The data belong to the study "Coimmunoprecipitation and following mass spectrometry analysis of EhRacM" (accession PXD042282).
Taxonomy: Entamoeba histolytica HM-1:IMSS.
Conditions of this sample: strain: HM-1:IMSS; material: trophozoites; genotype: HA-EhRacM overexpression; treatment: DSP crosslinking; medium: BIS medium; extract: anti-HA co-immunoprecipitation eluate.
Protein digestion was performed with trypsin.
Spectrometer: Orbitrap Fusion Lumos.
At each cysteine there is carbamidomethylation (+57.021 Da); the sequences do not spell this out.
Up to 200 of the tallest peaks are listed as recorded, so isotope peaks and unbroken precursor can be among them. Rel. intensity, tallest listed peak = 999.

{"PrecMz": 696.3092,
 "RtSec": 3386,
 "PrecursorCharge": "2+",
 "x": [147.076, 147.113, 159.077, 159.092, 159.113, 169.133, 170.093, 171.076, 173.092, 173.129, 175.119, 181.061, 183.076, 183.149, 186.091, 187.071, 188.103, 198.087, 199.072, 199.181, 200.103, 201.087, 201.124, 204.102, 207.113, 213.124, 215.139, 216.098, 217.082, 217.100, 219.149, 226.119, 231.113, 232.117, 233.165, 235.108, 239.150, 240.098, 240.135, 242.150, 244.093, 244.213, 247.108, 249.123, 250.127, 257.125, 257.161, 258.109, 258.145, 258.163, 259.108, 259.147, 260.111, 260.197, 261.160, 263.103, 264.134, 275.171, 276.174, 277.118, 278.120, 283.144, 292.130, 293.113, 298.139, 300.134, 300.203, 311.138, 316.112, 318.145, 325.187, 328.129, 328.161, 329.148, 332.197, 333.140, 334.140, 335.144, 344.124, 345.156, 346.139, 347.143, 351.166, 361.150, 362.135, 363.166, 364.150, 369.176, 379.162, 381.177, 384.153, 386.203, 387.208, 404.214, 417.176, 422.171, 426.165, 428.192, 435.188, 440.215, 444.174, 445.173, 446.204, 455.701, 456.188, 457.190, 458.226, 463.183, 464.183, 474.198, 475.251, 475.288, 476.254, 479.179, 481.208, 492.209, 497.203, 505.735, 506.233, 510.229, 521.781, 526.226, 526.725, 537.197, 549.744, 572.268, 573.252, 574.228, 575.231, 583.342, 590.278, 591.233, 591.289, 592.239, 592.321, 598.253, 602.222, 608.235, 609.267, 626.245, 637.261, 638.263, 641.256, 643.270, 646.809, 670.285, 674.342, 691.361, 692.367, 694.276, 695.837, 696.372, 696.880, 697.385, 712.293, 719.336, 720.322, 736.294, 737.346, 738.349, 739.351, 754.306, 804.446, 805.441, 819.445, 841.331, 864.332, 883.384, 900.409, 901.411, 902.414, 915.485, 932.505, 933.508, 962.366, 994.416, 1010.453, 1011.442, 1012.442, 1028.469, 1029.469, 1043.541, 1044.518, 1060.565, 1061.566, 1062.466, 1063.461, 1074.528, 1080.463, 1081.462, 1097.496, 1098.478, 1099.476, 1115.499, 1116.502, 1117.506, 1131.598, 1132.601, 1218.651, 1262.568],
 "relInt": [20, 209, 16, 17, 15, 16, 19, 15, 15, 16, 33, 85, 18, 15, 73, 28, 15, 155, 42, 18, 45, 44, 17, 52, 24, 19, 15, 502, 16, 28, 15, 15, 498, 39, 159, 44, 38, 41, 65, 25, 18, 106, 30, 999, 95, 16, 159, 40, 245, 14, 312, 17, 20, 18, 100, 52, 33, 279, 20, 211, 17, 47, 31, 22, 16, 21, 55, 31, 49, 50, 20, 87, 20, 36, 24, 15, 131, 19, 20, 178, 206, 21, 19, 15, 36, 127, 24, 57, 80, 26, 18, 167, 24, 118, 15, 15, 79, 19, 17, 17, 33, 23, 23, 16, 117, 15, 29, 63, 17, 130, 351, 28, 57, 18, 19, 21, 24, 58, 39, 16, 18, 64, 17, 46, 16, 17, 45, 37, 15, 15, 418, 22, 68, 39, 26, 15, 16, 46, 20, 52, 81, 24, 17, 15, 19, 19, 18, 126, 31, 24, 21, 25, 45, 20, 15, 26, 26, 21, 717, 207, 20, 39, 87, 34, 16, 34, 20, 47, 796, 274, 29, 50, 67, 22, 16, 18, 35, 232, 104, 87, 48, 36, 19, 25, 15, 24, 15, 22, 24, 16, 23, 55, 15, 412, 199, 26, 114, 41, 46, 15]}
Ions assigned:
- y(1), 147.11
- DA-CO internal, 159.08
- AE-CO internal, 173.09
- AE-H2O internal, 183.08
- DA internal, 187.07
- SQ-CO internal, 188.10
- SQ-H2O internal, 198.09
- AE internal, 201.09
- FS-CO internal, 207.11
- SQ internal, 216.10
- SQ internal iso1, 217.10
- FS internal, 235.11
- EQ-H2O internal, 240.10
- a(2), 249.12
- a(2) iso1, 250.13
- y(2)-H2O, 257.16
- EQ internal, 258.11
- y(2)-NH3, 258.15
- y(2)-H2O iso1, 258.16
- b(2)-H2O, 259.11
- y(2)-NH3 iso1, 259.15
- b(2)-H2O iso1, 260.11
- FD internal, 263.10
- QY-CO internal, 264.13
- y(2), 275.17
- y(2) iso1, 276.17
- b(2), 277.12
- b(2) iso1, 278.12
- YF-CO internal, 283.14
- QY internal, 292.13
- YF internal, 311.14
- DAE internal, 316.11
- AEQ internal, 329.15
- FDA internal, 334.14
- FDA internal iso1, 335.14
- FSQ-H2O internal, 345.16
- b(3)-H2O, 346.14
- b(3)-H2O iso1, 347.14
- SQY-H2O internal, 361.15
- FSQ internal, 363.17
- b(3), 364.15
- y(6)^2, 369.18
- SQY internal, 379.16
- y(3)-H2O, 386.20
- y(3)-H2O iso1, 387.21
- y(3), 404.21
- YFD internal, 426.17
- DAEQ internal, 444.17
- y(4)-NH3, 458.23
- FDAE internal, 463.18
- FDAE internal iso1, 464.18
- b(4)-H2O, 474.20
- y(4), 475.25
- y(4) iso1, 476.25
- b(4), 492.21
- YFDA internal, 497.20
- y(8)-H2O^2, 505.74
- y(8)-H2O^2 iso1, 506.23
- FSQY internal, 526.23
- y(9)-NH3^2, 549.74
- y(5)-H2O, 572.27
- y(5)-NH3, 573.25
- y(5), 590.28
- b(5)-H2O, 637.26
- b(5)-H2O iso1, 638.26
- y(6)-H2O, 719.34
- y(6)-NH3, 720.32
- y(6), 737.35
- y(6) iso1, 738.35
- y(6) iso2, 739.35
- y(7)-NH3, 883.38
- y(7), 900.41
- y(7) iso1, 901.41
- y(7) iso2, 902.41
- y(8)-H2O, 1010.45
- y(8)-NH3, 1011.44
- y(8)-NH3 iso1, 1012.44
- y(8), 1028.47
- y(8) iso1, 1029.47
- y(9)-H2O, 1097.50
- y(9)-NH3, 1098.48
- y(9)-NH3 iso1, 1099.48
- y(9), 1115.50
- y(9) iso1, 1116.50
- y(9) iso2, 1117.51
- y(10), 1262.57
Hits:
#1 EFSQYFDAEQK (0.99)
PTMs: none
Monoisotopic mass: 1390.6041 Da
Explained intensity: 71%
Protein: TNase-like domain-containing protein (EHI_005150, C4M0A8)
Position in protein: 138-148
Taxon: Entamoeba histolytica